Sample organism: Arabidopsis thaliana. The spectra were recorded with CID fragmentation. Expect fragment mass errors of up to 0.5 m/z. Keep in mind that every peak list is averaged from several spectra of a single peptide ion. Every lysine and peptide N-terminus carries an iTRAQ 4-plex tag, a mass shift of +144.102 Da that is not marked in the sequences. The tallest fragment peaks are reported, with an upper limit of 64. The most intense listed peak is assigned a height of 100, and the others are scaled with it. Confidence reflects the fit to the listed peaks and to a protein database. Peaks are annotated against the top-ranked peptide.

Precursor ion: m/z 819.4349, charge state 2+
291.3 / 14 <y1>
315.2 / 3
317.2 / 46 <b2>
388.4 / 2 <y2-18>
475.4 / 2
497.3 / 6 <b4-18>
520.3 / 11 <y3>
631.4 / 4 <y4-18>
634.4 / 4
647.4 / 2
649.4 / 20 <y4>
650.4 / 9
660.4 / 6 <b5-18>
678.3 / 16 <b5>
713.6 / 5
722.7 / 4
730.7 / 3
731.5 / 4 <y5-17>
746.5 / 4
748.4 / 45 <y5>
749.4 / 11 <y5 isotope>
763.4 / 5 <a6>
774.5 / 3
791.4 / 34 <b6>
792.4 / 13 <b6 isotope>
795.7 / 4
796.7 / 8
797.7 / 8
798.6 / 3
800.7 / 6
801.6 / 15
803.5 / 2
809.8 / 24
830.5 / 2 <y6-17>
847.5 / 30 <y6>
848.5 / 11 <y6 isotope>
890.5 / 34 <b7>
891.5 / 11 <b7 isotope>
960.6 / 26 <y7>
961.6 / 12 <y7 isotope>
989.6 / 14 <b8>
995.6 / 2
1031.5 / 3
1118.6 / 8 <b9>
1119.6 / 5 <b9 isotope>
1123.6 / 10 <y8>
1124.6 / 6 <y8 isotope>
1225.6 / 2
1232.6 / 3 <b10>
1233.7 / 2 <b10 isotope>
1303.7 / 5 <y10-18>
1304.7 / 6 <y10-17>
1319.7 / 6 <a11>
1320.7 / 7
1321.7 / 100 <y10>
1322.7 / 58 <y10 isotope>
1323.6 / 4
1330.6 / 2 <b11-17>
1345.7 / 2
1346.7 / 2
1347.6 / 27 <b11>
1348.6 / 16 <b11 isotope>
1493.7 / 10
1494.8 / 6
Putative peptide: GDPTYLVVENDK
Confidence: secure, 99%
Chemical formula: C67[13C]6H116N16[15N]2O24; Share of listed intensity explained: 81%; Cleavages seen: 9 of 11; Protein match: Cytochrome b6-f complex iron-sulfur subunit, chloroplastic (petC, Q9ZR03); Location: 135-146; Species: Arabidopsis thaliana; Stretches of unproven order: G1-D2, P3-T4